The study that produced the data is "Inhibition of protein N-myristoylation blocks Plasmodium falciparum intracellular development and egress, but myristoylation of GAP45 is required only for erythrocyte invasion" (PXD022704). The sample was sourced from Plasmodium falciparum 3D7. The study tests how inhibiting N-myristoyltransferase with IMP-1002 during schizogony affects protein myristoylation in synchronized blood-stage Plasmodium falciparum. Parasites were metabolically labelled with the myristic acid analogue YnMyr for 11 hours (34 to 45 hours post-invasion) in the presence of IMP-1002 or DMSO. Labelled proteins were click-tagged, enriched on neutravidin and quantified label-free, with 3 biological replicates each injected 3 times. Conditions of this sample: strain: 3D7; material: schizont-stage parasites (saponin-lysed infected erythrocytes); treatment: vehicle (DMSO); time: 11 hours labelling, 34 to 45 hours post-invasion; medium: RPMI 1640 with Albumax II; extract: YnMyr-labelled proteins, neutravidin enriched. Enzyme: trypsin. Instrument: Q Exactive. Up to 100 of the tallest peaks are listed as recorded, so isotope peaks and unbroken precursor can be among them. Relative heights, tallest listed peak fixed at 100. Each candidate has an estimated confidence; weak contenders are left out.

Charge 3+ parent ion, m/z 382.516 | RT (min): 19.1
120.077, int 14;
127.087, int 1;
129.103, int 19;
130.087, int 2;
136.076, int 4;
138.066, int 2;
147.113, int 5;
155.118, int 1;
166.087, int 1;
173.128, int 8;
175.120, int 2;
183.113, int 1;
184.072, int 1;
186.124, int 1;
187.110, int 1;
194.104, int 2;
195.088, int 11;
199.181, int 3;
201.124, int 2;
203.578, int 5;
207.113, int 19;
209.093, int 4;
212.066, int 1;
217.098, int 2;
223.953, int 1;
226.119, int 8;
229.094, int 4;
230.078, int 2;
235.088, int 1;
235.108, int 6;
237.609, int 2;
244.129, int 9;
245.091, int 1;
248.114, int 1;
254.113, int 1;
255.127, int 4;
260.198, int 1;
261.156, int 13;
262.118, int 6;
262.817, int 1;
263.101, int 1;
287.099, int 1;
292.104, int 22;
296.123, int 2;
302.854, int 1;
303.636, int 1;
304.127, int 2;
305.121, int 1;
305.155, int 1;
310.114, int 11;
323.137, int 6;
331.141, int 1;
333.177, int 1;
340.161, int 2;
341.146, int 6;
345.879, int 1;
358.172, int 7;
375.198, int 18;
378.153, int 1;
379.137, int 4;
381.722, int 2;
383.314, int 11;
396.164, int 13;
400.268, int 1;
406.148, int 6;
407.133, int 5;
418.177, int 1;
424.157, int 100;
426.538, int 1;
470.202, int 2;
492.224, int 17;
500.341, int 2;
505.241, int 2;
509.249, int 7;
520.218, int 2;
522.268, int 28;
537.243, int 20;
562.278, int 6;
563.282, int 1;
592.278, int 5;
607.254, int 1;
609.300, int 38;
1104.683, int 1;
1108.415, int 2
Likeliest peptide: HGDNISFNNK (99%)
PTMs: none; Chemical formula: C48H72N16O17; Matched intensity: 76%; Bond coverage: 8 of 9; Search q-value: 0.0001; Order not fixed by the main ion series: H1-G2
Fragment annotation: 147.11 y1, 261.16 y2, 375.20 y3, 522.27 y4, 609.30 y5, 305.16 y5 2+, 195.09 b2, 310.11 b3, 424.16 b4, 537.24 b5, 129.10 y1-H2O, 130.09 y1-NH3, 244.13 y2-NH3, 358.17 y3-NH3, 505.24 y4-NH3, 592.28 y5-NH3, 292.10 b3-H2O, 406.15 b4-H2O, 407.13 b4-NH3, 203.58 b4-H2O 2+, 520.22 b5-NH3, 607.25 b6-NH3, 303.64 b6-H2O 2+, 304.13 b6-NH3 2+, 396.16 a4, 509.25 a5, 173.13 internal-IS-CO, 183.11 internal-IS-H2O, 201.12 internal-IS, 207.11 internal-SF-CO, 217.10 internal-SF-H2O, 229.09 internal-NN, 230.08 internal-DN, 235.11 internal-SF, 262.12 internal-FN, 287.10 internal-GDN